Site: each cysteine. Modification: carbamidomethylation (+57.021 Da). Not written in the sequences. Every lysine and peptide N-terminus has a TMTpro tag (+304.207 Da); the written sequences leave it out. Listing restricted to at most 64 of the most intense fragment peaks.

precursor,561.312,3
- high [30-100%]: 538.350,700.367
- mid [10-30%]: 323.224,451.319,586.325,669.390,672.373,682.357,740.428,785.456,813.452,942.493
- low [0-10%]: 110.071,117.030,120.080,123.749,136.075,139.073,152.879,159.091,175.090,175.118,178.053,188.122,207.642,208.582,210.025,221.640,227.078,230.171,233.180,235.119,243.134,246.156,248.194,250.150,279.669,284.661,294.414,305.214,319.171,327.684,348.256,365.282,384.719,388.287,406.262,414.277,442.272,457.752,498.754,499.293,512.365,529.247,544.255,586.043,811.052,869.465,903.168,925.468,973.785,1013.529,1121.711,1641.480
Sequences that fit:
* HGSNLEAMSK (0.99)
Modifications: only the fixed ones; Elemental formula: C59[13C]14H122N16[15N]4O22S; Theoretical neutral mass: 1680.9114 Da; Share of listed intensity explained: 76%; Backbone bonds with an ion: 9 of 9; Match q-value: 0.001; Neutral mass: 1680.914 Da
Interpreted peaks:
- 451.319: y1
- 538.350: y2
- 669.390: y3
- 740.428: y4
- 869.465: y5
- 442.272: b1
- 221.640: b1^2
- 499.293: b2
- 250.150: b2^2
- 586.325: b3
- 700.367: b4
- 813.452: b5
- 942.493: b6
- 1013.529: b7
- 284.661: b3-H2O^2
- 682.357: b4-H2O
- 925.468: b6-NH3
- 498.754: b7-NH3^2
- 414.277: a1
- 672.373: a4
- 785.456: a5
- 243.134: internal-LE
- 110.071: imm. H
- 305.214: tag ion

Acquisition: The sample was sourced from Rattus norvegicus. Experimental condition: material: primary neurons. Protease for the digest: trypsin. The experiment used Orbitrap Exploris 480 as its mass spectrometer. Peaks come from MaxQuant's processed lists, in which most multiply charged fragments are given as 1+.